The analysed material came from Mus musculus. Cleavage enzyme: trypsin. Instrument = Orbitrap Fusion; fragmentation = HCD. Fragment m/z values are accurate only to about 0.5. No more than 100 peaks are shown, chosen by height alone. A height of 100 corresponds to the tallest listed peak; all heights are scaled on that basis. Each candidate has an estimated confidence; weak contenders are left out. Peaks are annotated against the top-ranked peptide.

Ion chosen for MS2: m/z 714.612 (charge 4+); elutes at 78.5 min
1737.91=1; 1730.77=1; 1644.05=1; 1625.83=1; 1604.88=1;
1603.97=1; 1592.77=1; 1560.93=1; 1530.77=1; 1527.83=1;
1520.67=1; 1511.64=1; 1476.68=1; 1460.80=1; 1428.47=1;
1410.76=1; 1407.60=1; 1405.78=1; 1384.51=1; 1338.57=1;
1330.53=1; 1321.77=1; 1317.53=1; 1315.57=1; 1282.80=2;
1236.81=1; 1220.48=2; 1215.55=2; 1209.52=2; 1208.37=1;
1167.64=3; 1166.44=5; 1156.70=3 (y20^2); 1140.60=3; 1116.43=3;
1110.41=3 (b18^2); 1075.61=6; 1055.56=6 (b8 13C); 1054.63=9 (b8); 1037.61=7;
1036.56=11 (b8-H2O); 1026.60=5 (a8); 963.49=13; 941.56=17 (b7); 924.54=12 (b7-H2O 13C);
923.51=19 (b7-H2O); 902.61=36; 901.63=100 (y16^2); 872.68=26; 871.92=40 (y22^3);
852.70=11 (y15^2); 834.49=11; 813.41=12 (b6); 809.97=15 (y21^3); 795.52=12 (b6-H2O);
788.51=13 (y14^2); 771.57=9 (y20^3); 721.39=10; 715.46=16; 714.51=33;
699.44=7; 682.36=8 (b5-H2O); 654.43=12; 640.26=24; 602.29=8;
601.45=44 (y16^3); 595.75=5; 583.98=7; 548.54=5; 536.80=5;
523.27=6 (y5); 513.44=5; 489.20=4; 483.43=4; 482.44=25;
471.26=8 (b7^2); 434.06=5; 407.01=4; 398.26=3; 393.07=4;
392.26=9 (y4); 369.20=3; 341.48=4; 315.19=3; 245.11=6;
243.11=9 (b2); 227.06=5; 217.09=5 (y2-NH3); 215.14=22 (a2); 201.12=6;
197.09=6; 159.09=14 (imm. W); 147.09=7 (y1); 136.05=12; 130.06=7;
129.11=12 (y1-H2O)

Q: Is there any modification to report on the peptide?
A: No.

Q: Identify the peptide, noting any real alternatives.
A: ELWDRLQIPEEEREPVEAIMTGSK - 99%